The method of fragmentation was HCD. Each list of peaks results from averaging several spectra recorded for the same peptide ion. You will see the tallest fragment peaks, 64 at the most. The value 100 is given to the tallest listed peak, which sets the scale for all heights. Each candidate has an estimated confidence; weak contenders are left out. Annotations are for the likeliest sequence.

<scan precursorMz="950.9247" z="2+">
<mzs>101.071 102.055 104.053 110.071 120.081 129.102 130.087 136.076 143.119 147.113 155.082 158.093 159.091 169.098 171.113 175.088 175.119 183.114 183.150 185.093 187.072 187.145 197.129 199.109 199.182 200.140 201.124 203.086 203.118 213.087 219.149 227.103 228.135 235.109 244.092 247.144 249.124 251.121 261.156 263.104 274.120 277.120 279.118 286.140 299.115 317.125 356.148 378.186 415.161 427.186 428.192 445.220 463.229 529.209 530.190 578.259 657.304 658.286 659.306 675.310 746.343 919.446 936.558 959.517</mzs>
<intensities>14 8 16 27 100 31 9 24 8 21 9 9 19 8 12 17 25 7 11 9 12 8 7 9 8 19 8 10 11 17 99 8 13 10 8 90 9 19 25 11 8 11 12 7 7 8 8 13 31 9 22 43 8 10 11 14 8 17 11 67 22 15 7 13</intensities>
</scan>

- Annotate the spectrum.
  - 147.113: y1
- 261.156: y2
- 463.229: y3
- 578.259: y4
- 675.310: y5
- 746.343: y6
- 247.144: b2
- 378.186: b3
- 129.102: y1-H2O
- 130.087: y1-NH3
- 445.220: y3-H2O
- 657.304: y5-H2O
- 658.286: y5-NH3
- 219.149: a2
- 169.098: int. AP
- 175.088: int. MA-CO
- 183.114: int. SL-H2O
- 185.093: int. PD-CO
- 187.072: int. AD
- 201.124: int. SL
- 203.086: int. MA
- 213.087: int. PD
- 235.109: int. DF-CO
- 249.124: int. FE-CO
- 251.121: int. FM-CO
- 263.104: int. DF
- 277.120: int. FE
- 279.118: int. FM
- 317.125: int. W[+15.9949]N
- 415.161: int. PDW[+15.9949]
- 529.209: int. PDW[+15.9949]N
- 102.055: immonium E
- 104.053: immonium M
- 120.081: immonium F
- 159.091: immonium W

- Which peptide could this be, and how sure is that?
  VFMADFEDSLAPDW[+15.9949]NK
Est. probability: 0.99

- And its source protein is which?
  Malate synthase A (aceB, P08997), residues 113 to 128.

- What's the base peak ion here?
  The ion at m/z 120.081 is immonium F, corresponding to the immonium ion of phenylalanine.

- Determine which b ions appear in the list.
  b2 and b3.